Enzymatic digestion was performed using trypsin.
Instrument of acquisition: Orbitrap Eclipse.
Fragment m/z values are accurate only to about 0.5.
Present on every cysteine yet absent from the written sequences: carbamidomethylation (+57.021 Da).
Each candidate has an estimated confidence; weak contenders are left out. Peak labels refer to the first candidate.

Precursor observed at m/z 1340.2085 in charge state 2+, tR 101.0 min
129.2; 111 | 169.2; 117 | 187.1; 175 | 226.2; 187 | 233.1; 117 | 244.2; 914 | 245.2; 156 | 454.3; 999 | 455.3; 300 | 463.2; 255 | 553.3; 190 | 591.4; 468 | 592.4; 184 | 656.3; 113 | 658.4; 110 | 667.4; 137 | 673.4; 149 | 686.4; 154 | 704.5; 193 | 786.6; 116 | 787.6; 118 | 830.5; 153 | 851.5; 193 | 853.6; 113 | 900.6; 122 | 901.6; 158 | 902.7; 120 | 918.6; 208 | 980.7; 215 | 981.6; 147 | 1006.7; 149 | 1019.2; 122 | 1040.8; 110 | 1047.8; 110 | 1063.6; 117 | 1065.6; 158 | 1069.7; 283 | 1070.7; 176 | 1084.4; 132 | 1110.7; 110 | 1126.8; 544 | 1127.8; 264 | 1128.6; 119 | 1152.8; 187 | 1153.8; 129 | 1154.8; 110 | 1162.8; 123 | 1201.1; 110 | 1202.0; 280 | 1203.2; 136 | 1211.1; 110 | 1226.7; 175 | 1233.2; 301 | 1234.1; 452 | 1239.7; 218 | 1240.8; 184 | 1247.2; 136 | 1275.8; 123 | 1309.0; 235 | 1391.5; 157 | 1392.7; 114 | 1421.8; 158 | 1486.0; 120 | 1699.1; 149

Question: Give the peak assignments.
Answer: 244.2 -> y2+ +PK | 454.3 -> y4+ +PL | 553.3 -> y5+ +V | 667.4 -> y6+ +N | 830.5 -> y7+ +Y | 901.6 -> y8+ +A | 1069.7 -> y10+ +PA | 1126.8 -> y11+ +G | 1239.7 -> y12+ +L | 1486.0 -> y14+ +M[Oxidation]V | 1233.2 -> y22++ | 918.6 -> b8+ | 1065.6 -> b9+ +F | 129.2 -> y1-H2O+ | 226.2 -> y2-H2O+ | 787.6 -> b7-H2O+ | 900.6 -> b8-H2O+ | 187.1 -> a2+ | 455.3 -> y4+ isotope | 1070.7 -> y10+ isotope | 1127.8 -> y11+ isotope | 1240.8 -> y12+ isotope

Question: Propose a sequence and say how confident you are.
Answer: TIPYSDKLFEM[Oxidation]VLGPAAYNVPLPK
Est. probability: 99%